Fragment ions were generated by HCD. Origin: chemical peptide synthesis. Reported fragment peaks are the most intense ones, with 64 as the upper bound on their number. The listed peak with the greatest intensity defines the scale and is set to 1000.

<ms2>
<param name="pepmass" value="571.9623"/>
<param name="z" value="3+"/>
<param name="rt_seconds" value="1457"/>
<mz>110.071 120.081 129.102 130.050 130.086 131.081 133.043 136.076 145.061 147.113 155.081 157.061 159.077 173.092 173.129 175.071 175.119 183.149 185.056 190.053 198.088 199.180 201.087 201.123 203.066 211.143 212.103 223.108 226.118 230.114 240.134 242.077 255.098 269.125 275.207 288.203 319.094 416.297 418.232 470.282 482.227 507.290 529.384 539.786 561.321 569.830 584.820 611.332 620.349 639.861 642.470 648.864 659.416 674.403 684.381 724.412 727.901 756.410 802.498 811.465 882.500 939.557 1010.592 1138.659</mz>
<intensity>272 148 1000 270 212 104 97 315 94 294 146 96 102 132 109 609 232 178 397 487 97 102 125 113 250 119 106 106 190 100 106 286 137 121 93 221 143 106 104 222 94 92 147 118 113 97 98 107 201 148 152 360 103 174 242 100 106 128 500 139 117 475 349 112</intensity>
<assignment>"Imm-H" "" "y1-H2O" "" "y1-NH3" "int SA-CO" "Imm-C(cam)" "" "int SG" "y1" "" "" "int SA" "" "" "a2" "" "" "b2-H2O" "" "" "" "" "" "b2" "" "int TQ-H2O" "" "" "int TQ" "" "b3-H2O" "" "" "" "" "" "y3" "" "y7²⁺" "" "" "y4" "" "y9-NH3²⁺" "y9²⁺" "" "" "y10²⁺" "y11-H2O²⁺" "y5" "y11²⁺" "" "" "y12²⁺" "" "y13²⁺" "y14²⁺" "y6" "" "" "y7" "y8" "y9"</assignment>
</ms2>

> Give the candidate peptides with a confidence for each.
DSGSAGTQAHC[Carbamidomethyl]LLLRK [0.99]

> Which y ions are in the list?
y1, y3, y4, y5, y6, y7, y8, y9, y10, y11, y12, y13 and y14.

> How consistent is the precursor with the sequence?
The error is +1.3 ppm, given a calculated m/z of 571.9615.

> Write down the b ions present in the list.
b2.